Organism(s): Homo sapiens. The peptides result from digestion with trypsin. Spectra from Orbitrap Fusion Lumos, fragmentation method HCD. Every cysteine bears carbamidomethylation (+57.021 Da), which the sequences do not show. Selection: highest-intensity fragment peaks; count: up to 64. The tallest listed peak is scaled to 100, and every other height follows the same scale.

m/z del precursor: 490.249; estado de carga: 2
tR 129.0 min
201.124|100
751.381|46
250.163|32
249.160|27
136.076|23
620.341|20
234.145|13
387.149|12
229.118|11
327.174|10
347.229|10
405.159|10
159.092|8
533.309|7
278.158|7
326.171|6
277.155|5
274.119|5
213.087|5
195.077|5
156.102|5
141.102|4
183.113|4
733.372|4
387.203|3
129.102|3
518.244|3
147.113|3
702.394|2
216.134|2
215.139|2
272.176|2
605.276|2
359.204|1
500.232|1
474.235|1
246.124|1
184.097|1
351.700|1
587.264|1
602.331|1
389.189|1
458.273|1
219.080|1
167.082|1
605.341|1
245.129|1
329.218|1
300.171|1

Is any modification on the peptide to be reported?
None to report.

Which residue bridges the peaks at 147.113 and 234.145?
The gap is 87.032, which matches serine (S), residue mass 87.032.

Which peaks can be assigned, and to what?
y1-H2O 129.102
y1 147.113
immonium W 159.092
a2 201.124
y2-H2O 216.134
internal MS 219.080
b2 229.118
y2 234.145
internal SW-CO 246.124
internal WL-CO 272.176
internal SW 274.119
internal WL 300.171
y3-H2O 329.218
y3 347.229
internal MSW-H2O 387.149
internal SWL 387.203
internal MSW 405.159
internal SWLS 474.235
internal IMSW 518.244
y4 533.309
y5-H2O 602.331
y5 620.341
y6-H2O 733.372
y6 751.381

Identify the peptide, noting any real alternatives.
DIMSWLSK 99%